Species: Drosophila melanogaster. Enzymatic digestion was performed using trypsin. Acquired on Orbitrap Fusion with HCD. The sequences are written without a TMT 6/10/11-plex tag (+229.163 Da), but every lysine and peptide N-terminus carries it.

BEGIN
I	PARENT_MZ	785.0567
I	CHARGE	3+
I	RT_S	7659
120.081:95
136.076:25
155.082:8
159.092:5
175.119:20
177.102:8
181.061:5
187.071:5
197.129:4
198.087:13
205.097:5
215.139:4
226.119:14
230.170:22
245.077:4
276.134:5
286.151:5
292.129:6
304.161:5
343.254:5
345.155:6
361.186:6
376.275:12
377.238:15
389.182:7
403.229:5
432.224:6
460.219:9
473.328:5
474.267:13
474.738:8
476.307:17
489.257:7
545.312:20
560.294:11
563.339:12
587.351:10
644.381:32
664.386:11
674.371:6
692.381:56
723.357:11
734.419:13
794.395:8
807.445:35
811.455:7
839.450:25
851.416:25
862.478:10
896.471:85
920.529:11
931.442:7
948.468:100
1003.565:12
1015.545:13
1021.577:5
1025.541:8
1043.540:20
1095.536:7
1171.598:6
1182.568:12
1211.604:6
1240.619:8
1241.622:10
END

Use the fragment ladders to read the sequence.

The precursor's neutral mass is 2352.148 Da, given m/z 785.0567 and charge 3+.

y series, reading in from the C-terminus, initial value water plus a proton (19.018):
y1 175.119: +156.101 = R
y3 489.257: +314.138 = tentatively Q + W, order unknown
y4 560.294: +71.037 = A
y5 723.357: +163.063 = Y
y6 794.395: +71.038 = A
y7 851.416: +57.021 = G
y8 948.468: +97.052 = P
y9 1095.536: +147.068 = F
y10 1182.568: +87.032 = S
How far from the last y ion to MH+? 1170.59 = unidentified residues

b ions: N-terminus first, starting mass one proton (1.007):
b1 377.238: +376.231 = F with the terminal +229.16
b2 476.307: +99.069 = V
b3 563.339: +87.032 = S
b4 692.381: +129.042 = E
b5 839.450: +147.069 = F
b6 896.471: +57.021 = G
b7 1043.540: +147.069 = F
b8 1171.598: +128.058 = Q

That gives FVSEFGFQSFPGAYA[gap 314.138]R; these steps do not settle the rest.

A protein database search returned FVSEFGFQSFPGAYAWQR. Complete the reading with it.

WQ accounts for the 314.138 gap (calc. 314.138).
Whole peptide: calculated 2352.153 Da, measured 2352.148.

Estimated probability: 0.99
Ion assignments: [(120.08, "imm(F)"), (136.08, "imm(Y)"), (155.08, "int PG"), (159.09, "imm(W)"), (175.12, "y(1)"), (177.10, "int FG-CO"), (205.10, "int FG"), (226.12, "int PGA"), (230.17, "tag ion"), (276.13, "int FQ"), (286.15, "y(2)-NH3"), (292.13, "int GAY"), (377.24, "b(1)"), (389.18, "int SFPG"), (460.22, "int QSFP"), (474.74, "y(8) 2+"), (476.31, "b(2)"), (489.26, "y(3)"), (560.29, "y(4)"), (563.34, "b(3)"), (664.39, "a(4)"), (674.37, "b(4)-H2O"), (692.38, "b(4)"), (723.36, "y(5)"), (794.40, "y(6)"), (811.46, "a(5)"), (839.45, "b(5)"), (851.42, "y(7)"), (896.47, "b(6)"), (931.44, "y(8)-NH3"), (948.47, "y(8)"), (1015.55, "a(7)"), (1043.54, "b(7)"), (1095.54, "y(9)"), (1171.60, "b(8)"), (1182.57, "y(10)"), (1240.62, "b(9)-H2O"), (1241.62, "b(9)-H2O isotope")]